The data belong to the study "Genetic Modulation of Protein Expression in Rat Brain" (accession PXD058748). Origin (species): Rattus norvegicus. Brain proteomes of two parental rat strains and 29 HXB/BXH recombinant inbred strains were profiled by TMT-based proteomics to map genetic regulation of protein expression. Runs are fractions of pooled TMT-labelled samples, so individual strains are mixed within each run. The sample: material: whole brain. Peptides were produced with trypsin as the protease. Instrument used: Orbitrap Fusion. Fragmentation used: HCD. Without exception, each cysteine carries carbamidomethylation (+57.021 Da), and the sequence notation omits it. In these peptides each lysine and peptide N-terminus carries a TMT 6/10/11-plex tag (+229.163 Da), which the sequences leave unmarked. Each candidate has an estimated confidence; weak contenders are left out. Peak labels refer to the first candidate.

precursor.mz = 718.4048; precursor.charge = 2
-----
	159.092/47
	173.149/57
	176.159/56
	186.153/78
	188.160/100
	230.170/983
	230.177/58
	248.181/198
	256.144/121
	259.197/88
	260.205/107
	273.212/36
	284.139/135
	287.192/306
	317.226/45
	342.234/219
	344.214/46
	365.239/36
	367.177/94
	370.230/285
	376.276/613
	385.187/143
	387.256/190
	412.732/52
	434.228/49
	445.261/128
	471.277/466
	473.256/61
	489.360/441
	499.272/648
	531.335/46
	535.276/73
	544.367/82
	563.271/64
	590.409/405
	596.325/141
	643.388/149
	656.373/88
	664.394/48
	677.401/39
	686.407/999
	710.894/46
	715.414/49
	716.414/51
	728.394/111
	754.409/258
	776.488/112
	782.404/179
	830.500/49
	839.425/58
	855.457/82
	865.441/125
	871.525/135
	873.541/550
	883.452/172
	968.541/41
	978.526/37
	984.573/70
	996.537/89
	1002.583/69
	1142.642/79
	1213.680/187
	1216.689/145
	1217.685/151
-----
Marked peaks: p-CH4SO 2+ (686.407), cleaved tag (230.170), b3-CH4SO (499.272), y1 (376.276), y5 (873.541), y2 (489.360), y3 (590.409), b1 (287.192), b2-CH4SO (370.230), b5-CH4SO (782.404), b6-CH4SO (883.452), PWT internal (385.187), b4-CH4SO (596.325), y4 (776.488), PWT-H2O internal (367.177), b7-CH4SO (996.537), a1 (259.197), a3 (535.276), y6-H2O (984.573), y6 (1002.583), b3 (563.271), b2 (434.228), immonium W (159.092)
Candidate: GM[Oxidation]EPWTLK - 99%
Modified residues: oxidation on M2 | Elemental formula: C60[13C]8H108N12[15N]2O17S | Error: +0.3 ppm | Intensity explained: 61% | Bonds covered: 7 of 7 | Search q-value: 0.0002 | Source protein: Electron transfer flavoprotein-ubiquinone oxidoreductase, mitochondrial (Etfdh, Q6UPE1) | Position in protein: 479-486 | Species: Rattus norvegicus | Precursor neutral mass: 1434.795 Da | Residues the ladder does not order: none